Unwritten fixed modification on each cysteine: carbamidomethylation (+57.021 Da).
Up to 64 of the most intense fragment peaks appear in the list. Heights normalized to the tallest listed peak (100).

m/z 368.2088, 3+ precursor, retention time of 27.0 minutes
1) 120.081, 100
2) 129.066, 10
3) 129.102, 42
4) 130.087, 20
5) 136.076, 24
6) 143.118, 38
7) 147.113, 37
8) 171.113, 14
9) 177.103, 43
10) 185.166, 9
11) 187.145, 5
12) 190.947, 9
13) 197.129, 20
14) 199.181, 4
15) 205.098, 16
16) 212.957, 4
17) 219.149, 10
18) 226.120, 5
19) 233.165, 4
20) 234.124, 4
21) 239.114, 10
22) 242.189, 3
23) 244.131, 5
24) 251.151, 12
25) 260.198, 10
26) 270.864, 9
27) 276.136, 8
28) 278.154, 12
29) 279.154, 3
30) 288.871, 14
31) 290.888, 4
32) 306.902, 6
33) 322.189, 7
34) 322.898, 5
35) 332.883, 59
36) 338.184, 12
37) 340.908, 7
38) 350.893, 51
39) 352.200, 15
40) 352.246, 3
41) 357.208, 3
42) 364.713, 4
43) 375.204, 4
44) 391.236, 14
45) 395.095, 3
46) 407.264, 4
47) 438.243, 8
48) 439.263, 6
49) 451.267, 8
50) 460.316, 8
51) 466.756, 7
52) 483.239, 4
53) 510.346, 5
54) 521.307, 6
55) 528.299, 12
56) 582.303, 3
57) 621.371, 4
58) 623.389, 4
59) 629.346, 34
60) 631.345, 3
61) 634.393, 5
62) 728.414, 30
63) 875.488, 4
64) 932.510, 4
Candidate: VAGFVTHLMK 99%
Modifications: none
Theoretical neutral mass: 1101.6005 Da
Backbone bonds with an ion: 8 of 9
Order taken from the database: V1-A2
Fragment matches: 147.113 y1, 278.154 y2, 391.236 y3, 528.299 y4, 629.346 y5, 728.414 y6, 364.713 y6++, 875.488 y7, 438.243 y7++, 932.510 y8, 466.756 y8++, 171.113 b2, 375.204 b4, 129.102 y1-H2O, 130.087 y1-NH3, 143.118 a2, 276.136 AGF internal, 338.184 VTH internal, 352.200 THL internal, 451.267 VTHL internal, 483.239 THLM internal, 120.081 F immonium

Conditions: Conditions of this sample: organism: Plasmodium falciparum; strain: NF54; extract: streptavidin pull-down of biotinylated proteins; method: nanoLC-MS/MS Orbitrap Exploris 480 DDA positive mode. The digestion used trypsin. Fragmentation: HCD.